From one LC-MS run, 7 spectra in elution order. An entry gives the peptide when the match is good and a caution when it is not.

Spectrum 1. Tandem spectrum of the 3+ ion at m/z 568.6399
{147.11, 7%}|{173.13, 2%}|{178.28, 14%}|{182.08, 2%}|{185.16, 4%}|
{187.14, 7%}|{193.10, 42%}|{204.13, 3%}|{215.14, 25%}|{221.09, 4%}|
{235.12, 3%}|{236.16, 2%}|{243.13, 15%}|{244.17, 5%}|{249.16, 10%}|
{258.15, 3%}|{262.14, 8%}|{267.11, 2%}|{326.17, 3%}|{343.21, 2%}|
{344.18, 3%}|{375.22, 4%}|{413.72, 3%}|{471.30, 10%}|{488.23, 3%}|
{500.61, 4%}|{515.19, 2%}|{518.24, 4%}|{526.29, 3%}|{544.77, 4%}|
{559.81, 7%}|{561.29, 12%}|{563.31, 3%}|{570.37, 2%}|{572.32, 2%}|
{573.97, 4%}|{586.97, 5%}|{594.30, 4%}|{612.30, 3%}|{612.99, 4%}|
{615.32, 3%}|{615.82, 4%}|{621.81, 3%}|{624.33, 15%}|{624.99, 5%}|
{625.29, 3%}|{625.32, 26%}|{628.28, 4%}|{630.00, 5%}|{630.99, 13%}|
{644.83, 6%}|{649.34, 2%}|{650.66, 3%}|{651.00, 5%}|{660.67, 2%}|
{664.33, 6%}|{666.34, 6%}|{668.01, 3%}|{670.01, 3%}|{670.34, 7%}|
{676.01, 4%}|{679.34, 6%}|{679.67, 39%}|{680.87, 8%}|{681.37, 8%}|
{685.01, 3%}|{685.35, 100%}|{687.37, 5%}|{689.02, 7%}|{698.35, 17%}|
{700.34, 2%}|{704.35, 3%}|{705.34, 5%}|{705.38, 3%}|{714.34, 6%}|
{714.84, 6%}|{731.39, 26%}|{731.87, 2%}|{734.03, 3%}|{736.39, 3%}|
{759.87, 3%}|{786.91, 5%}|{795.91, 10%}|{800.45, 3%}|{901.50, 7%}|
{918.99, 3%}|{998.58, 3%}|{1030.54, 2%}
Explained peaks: y1 (147.11), a2 (215.14), b2 (243.13), b3-H2O (326.17), b3 (344.18), y9 2+ (624.33), y10 2+ (680.87), y10 2+ M+1 (681.37), y11 2+ (731.39), y12-H2O 2+ (786.91), y12 2+ (795.91)
Rank 1: IETLMRNLM(+15.99)PWRK
Estimated probability: 30%
Alternative assignments: IETLM(+15.99)RNLMPWRK 20%
These differ only in where the modification sits.
Neutral mass: 1702.898 Da

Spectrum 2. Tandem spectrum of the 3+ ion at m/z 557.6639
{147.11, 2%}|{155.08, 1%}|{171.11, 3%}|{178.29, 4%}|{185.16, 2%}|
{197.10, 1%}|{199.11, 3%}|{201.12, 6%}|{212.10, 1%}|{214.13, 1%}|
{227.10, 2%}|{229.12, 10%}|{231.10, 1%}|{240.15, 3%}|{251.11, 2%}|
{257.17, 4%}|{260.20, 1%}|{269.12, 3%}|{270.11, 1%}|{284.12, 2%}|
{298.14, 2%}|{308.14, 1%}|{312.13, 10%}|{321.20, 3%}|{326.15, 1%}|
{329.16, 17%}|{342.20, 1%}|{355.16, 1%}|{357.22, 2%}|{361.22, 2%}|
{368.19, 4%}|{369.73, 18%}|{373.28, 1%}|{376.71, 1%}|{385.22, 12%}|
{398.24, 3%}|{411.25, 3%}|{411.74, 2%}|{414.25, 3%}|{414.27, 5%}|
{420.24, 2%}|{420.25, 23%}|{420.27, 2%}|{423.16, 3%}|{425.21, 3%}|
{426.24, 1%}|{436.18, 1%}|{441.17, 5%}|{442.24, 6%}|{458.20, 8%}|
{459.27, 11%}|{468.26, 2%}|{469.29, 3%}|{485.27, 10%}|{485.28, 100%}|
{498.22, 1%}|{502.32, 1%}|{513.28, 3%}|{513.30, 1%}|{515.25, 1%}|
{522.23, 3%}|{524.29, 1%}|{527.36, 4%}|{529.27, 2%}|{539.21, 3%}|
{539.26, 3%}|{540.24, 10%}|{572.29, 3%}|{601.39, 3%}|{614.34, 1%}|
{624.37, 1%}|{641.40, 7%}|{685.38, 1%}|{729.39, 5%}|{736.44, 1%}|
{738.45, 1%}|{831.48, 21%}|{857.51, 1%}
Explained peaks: -
Rank 1: not identified
Neutral mass: 1669.970 Da

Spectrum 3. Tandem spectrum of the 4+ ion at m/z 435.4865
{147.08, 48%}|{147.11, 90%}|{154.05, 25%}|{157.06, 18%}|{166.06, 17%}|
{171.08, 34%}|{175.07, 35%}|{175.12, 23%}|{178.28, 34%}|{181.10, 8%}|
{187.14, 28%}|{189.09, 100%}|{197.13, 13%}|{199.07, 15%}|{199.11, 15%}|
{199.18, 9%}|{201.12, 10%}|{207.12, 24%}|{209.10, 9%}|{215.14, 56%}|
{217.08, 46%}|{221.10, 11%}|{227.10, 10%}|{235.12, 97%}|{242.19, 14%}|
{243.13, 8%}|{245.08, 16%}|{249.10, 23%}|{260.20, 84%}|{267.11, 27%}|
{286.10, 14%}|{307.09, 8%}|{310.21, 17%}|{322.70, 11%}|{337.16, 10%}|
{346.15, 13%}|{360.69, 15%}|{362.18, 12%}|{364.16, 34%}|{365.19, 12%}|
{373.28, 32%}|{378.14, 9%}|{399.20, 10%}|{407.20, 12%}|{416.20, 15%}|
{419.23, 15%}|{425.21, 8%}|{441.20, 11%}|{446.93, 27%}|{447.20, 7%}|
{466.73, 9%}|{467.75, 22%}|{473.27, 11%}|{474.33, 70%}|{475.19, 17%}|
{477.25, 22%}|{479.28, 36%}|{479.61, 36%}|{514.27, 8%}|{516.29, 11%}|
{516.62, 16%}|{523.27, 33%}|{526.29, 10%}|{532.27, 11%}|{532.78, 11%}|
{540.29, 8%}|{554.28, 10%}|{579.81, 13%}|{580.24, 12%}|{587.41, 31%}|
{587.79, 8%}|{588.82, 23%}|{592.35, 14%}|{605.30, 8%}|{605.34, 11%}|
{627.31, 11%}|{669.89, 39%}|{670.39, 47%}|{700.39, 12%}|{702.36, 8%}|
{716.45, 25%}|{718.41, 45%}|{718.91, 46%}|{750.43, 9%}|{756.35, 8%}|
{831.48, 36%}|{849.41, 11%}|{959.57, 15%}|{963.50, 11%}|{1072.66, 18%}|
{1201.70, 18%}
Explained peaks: -
Rank 1: unknown
Neutral mass: 1737.917 Da

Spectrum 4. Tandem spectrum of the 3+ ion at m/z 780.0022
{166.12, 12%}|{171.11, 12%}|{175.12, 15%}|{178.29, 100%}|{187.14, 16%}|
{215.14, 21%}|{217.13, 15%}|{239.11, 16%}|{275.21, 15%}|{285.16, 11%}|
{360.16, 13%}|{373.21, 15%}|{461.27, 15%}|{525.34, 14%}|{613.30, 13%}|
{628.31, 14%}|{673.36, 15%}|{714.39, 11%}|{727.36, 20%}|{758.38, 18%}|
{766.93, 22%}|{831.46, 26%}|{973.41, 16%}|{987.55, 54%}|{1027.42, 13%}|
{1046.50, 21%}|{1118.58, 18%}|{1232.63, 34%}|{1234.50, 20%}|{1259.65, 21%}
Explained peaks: b2 (171.11), b3 (285.16), y5 (628.31), y8 (973.41), y17 2+ (1027.42), y10 (1234.50)
Rank 1: IGNPFDNFAQTC(+57.02)ANC(+57.02)HTQDK
Estimated probability: 90%
Modified residues: carbamidomethylation on C12 and carbamidomethylation on C15
Chemical formula: C97H144N30O34S2
Source protein: Cytochrome c-552 (nrfA, P0ABL0)
Neutral mass: 2336.985 Da
Residues the ladder does not order: I1-G2, P4-Q10, T11-C12, A13-C15, H16-K20

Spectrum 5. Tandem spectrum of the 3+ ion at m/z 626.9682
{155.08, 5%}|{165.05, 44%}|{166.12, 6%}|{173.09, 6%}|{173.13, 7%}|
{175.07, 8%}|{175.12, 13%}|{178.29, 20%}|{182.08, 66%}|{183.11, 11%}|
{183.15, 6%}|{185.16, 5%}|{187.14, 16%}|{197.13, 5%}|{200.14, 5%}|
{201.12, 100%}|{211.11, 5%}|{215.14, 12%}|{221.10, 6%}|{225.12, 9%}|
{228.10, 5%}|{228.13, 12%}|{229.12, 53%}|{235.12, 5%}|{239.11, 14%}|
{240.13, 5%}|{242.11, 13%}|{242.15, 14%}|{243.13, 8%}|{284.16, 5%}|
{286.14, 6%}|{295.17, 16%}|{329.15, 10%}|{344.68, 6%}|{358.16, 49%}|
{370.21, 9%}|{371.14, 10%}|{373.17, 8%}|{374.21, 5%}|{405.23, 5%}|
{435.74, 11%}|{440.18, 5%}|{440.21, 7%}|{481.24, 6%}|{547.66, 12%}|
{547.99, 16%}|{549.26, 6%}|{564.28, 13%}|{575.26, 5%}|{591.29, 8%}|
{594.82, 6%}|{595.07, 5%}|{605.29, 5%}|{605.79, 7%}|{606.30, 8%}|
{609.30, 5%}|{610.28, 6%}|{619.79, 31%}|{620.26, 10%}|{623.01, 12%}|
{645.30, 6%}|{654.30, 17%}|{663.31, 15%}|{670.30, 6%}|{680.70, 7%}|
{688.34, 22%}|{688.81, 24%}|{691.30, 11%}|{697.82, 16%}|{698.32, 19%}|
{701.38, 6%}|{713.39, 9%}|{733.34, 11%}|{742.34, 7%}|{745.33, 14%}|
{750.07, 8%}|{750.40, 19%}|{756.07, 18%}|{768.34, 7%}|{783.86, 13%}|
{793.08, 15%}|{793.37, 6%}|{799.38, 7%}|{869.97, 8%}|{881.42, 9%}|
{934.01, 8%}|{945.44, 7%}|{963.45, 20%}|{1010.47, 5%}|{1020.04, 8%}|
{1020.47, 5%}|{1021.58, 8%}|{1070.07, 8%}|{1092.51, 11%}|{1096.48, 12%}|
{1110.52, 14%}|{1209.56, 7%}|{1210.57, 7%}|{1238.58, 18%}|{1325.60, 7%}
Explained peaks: -
Rank 1: no confident match
Neutral mass: 1877.883 Da

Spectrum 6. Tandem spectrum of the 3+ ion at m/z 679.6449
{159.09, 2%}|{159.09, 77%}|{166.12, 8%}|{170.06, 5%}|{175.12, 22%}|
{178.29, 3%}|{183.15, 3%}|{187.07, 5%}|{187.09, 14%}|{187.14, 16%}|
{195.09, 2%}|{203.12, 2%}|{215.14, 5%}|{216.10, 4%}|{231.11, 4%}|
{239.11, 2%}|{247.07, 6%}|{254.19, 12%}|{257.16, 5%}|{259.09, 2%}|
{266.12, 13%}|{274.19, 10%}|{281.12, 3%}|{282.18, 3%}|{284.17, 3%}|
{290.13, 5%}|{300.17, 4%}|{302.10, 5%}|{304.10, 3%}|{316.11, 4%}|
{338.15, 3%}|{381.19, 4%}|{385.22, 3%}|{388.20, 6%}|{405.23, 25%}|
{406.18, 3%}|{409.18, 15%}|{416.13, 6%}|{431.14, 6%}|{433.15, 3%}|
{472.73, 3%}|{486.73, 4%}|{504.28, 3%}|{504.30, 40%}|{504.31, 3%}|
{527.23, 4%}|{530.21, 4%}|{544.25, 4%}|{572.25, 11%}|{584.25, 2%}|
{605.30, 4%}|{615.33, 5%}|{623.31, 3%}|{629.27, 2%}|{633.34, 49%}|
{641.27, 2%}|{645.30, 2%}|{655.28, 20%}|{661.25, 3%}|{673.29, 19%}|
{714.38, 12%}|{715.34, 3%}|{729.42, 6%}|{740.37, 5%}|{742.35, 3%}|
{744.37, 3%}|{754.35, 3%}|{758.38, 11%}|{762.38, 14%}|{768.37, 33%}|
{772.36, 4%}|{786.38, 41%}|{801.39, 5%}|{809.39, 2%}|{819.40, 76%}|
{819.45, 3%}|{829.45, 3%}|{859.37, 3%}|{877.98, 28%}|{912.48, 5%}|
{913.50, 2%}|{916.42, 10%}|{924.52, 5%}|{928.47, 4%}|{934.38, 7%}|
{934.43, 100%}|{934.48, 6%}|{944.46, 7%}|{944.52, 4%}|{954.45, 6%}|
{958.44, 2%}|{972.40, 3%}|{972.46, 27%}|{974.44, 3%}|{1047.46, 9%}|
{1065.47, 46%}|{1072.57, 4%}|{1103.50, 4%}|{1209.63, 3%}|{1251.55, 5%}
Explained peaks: -
Rank 1: unidentified
Neutral mass: 2035.913 Da

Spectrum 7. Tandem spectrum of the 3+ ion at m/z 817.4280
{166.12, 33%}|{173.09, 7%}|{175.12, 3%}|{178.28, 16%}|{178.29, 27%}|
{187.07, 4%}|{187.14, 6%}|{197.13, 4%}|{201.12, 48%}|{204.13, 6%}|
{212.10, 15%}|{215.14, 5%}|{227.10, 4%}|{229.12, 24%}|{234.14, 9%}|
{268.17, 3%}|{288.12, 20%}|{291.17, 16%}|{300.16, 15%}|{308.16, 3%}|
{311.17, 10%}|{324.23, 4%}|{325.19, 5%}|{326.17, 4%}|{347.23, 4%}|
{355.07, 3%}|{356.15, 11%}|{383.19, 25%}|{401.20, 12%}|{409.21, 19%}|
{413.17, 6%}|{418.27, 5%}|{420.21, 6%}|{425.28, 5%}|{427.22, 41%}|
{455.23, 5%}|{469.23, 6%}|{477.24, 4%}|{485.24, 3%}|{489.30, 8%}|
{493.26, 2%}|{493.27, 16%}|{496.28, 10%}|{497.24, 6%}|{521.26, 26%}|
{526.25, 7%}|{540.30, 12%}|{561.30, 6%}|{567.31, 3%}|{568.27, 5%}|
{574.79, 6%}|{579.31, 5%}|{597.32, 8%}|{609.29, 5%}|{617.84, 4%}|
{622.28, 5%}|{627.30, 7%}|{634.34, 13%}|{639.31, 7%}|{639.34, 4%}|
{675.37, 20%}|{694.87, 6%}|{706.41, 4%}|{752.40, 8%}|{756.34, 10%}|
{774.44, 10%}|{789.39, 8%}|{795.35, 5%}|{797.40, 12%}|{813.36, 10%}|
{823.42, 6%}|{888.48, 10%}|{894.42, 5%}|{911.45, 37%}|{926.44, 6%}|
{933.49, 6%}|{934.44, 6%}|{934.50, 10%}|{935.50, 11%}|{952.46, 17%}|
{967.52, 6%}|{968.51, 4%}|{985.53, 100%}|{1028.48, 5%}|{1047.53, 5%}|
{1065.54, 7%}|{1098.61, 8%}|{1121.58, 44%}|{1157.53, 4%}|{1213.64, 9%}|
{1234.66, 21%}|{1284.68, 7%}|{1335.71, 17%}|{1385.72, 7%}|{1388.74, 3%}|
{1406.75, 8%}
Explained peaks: -
Rank 1: no reliable match
Neutral mass: 2449.262 Da

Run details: Organism: Escherichia coli. The study develops and validates false-discovery-rate estimation for protein-protein interactions identified by crosslinking mass spectrometry in E. coli. In this dataset, complexes affinity-purified from E. coli K12 strains with endogenously SPA-tagged RpoB, NusG or YacL were crosslinked with the photoactivatable crosslinker sulfo-SDA. Crosslinked peptides were separated by size exclusion and acquired per fraction in duplicate injections to map the binding site of YacL on RNA polymerase. Sample conditions: run type: fraction series; strain: K12; material: affinity pull-down eluate from cell lysate; genotype: SPA-tagged yacL; treatment: anti-FLAG pull-down, bait YacL; extract: sulfo-SDA crosslinked tryptic peptides, peptide size exclusion fraction; fraction: SEC fraction 09. The proteins had been digested by trypsin. Analysis was carried out on Orbitrap Fusion Lumos.